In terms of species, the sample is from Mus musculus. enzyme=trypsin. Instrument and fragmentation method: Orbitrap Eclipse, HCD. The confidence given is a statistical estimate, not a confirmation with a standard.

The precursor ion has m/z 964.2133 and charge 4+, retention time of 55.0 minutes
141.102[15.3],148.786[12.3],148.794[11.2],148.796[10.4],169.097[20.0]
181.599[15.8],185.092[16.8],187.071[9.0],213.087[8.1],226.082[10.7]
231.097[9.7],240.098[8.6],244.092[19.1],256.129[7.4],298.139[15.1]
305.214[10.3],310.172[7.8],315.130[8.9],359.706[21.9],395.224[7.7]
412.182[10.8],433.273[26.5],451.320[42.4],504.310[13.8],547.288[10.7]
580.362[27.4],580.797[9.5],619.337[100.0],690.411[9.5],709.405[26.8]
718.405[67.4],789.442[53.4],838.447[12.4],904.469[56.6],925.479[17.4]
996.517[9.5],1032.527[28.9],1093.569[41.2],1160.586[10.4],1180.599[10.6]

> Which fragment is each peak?
y(1) 451.320
y(2) 580.362
y(3) 709.405
y(4) 838.447
y(5) 925.479
y(6) 996.517
y(7) 1093.569
y(7)^2+ 547.288
y(8) 1180.599
b(1) 433.273
b(2) 504.310
b(3) 619.337
b(4) 718.405
b(5) 789.442
b(6) 904.469
b(7) 1032.527
b(8) 1160.586
a(4) 690.411
internal PA-28 141.102
internal PA 169.097
internal SP 185.092
internal AD 187.071
internal TE-18 213.087
internal TE 231.097
internal DQ 244.092
internal SPA 256.129
internal PAE 298.139
internal ADQ 315.130
internal PAEN 412.182
cleaved tag 305.214

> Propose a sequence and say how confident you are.
(+304.21)-QADVADQQTTELPAENGETENQSPASEEEK(+304.21)
Conf.: high

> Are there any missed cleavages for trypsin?
Count: 0.

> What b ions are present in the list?
b1, b2, b3, b4, b5, b6, b7 and b8.

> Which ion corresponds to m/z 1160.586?
It is b(8) at m/z 1160.586: the first 8 residues (QADVADQQ), charge 1+.

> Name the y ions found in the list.
y1, y2, y3, y4, y5, y6, y7 and y8.